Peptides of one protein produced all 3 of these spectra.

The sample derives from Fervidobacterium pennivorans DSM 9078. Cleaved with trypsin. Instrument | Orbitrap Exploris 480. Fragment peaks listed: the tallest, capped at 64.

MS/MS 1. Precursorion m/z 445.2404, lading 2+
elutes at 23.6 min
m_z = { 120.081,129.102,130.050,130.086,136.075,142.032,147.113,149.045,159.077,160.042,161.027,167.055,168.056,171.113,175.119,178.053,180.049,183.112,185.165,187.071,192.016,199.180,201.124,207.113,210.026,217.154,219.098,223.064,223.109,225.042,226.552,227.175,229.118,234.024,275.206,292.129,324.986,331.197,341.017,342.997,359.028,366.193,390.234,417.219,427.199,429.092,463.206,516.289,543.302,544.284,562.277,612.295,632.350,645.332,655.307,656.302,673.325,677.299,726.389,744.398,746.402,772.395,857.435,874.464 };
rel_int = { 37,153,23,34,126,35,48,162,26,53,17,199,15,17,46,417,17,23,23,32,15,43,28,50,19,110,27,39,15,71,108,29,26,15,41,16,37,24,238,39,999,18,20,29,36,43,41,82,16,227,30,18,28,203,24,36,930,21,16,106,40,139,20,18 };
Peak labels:
* 217.154 = y2 +VV
* 223.109 = b4^2
* 544.284 = b5 +V
* 673.325 = b6 +E
* 772.395 = b7 +V
* 656.302 = b6-NH3
* 516.289 = a5
* 645.332 = a6
* 744.398 = a7
Sequence: RNSSVEVV
Est. probability: 90%

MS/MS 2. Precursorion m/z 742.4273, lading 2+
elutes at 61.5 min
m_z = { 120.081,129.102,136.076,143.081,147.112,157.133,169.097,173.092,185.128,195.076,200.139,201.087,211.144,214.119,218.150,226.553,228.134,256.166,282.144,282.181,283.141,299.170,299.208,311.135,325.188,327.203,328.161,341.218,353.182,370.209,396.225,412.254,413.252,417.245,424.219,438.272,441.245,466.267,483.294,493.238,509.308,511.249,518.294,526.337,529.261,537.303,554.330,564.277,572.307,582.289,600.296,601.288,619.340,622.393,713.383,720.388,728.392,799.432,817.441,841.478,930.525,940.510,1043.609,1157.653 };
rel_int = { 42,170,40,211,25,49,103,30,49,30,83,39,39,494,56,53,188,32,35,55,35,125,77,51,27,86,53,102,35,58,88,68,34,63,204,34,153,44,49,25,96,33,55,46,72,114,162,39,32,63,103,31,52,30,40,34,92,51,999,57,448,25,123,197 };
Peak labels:
* 218.150 = y2 +KA
* 417.245 = y5 +GAA
* 518.294 = y6 +T
* 619.340 = y7 +T
* 720.388 = y8 +T
* 817.441 = y9 +P
* 930.525 = y10 +I
* 1043.609 = y11 +I
* 1157.653 = y12 +N
* 143.081 = b2 +AA
* 214.119 = b3 +A
* 327.203 = b4 +L
* 441.245 = b5 +N
* 554.330 = b6 +I
* 200.139 = y2-H2O
* 799.432 = y9-H2O
* 424.219 = b5-NH3
* 537.303 = b6-NH3
* 299.208 = a4
* 413.252 = a5
* 526.337 = a6
* 157.133 = internal AL-CO
* 185.128 = internal AL
* 211.144 = internal IP
* 228.134 = internal LN
* 256.166 = internal AAL
* 299.170 = internal ALN
* 341.218 = internal LNI
* 370.209 = internal AALN
* 412.254 = internal ALNI
* 438.272 = internal NIIP
* 529.261 = internal PTTTGA
Sequence: AAALNIIPTTTGAAKA
Est. probability: 99%

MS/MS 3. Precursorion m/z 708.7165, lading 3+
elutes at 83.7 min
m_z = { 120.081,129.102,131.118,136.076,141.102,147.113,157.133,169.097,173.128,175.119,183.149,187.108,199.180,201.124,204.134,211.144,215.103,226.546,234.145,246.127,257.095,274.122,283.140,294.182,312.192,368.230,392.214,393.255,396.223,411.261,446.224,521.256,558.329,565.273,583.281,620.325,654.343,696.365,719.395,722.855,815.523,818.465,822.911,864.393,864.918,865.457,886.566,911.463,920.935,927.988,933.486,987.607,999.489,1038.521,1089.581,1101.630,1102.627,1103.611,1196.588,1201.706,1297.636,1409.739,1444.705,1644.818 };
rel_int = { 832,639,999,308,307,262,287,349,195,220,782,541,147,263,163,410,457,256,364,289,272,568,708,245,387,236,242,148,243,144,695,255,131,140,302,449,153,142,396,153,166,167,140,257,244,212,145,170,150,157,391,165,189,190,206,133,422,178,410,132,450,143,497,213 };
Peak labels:
* 147.113 = y1 +K
* 204.134 = y2 +G
* 392.214 = y4 +ST
* 521.256 = y5 +E
* 620.325 = y6 +V
* 719.395 = y7 +V
* 818.465 = y8 +V
* 933.486 = y9 +D
* 1089.581 = y11 +GV
* 169.097 = b2 +PA
* 283.140 = b3 +N
* 396.223 = b4 +L
* 129.102 = y1-H2O
* 187.108 = y2-NH3
* 141.102 = a2
* 368.230 = a4
Sequence: PANLPWKDLGVDVVVESTGK
Est. probability: 99%

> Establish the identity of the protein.
Glyceraldehyde-3-phosphate dehydrogenase (Ferpe_0274, H9UA72).

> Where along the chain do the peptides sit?
RNSSVEVV (22-29), PANLPWKDLGVDVVVESTGK (79-98), AAALNIIPTTTGAAKA (198-213).

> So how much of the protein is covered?
44 of 332 residues, which is 13%.